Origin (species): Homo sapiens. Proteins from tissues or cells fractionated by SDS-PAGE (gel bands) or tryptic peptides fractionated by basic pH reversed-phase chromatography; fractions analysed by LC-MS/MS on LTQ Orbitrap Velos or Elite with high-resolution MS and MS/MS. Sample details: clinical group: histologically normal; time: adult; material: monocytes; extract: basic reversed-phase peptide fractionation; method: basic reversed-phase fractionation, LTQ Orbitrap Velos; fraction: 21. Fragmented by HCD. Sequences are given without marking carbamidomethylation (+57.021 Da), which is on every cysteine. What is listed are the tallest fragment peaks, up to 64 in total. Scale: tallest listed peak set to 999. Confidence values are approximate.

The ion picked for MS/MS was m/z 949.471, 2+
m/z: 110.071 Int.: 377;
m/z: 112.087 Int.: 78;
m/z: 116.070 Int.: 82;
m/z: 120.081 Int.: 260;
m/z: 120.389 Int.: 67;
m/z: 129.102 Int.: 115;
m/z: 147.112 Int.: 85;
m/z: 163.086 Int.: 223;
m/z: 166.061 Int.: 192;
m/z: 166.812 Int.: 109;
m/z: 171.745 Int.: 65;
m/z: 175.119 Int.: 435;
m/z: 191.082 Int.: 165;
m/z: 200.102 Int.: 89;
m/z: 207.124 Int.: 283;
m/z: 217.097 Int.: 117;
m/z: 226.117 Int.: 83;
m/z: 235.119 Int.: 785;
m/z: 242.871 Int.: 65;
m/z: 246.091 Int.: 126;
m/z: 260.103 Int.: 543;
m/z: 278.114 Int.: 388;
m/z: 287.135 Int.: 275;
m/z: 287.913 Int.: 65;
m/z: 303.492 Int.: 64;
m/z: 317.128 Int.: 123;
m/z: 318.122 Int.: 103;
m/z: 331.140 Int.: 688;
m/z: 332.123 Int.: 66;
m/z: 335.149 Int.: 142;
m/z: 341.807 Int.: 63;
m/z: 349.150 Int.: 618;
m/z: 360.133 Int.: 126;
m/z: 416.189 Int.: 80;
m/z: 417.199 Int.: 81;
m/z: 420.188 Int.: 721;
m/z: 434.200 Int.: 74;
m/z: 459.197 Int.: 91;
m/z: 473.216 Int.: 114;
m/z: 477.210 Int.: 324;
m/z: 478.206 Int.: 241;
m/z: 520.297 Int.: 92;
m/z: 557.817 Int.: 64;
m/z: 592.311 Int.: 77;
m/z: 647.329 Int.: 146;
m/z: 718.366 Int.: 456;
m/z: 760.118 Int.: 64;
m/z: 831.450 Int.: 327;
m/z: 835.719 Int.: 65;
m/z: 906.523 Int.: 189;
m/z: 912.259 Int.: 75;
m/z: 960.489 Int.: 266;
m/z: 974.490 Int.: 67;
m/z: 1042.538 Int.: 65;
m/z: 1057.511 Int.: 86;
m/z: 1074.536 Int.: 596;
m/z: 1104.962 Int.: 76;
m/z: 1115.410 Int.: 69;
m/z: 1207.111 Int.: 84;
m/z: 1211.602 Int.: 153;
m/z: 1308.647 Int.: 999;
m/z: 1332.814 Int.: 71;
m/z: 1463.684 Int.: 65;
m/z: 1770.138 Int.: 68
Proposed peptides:
- (+43.01)-FSAAGLPHNEIAAQICR, high
Calculated monoisotopic mass: 1896.9265 Da
Explained intensity: 77%
Neutral mass: 1896.927 Da
Residues whose order the peaks leave open: A13-I15
Fragment annotation:
Imm-H	110.07
Imm-R-17	112.09
Imm-F	120.08
a(1)	163.09
y(1)	175.12
b(1)	191.08
internal AQ	200.10
internal PH-28	207.12
internal PH	235.12
b(2)-18	260.10
b(2)	278.11
internal SAAG	287.14
y(2)-17	318.12
b(3)-18	331.14
y(2)	335.15
b(3)	349.15
b(4)	420.19
b(5)-18	459.20
internal AQIC	473.22
b(5)	477.21
internal PHNE	478.21
y(5)	647.33
y(6)	718.37
y(7)	831.45
y(8)	960.49
y(9)-17	1057.51
y(9)	1074.54
y(10)	1211.60
y(11)	1308.65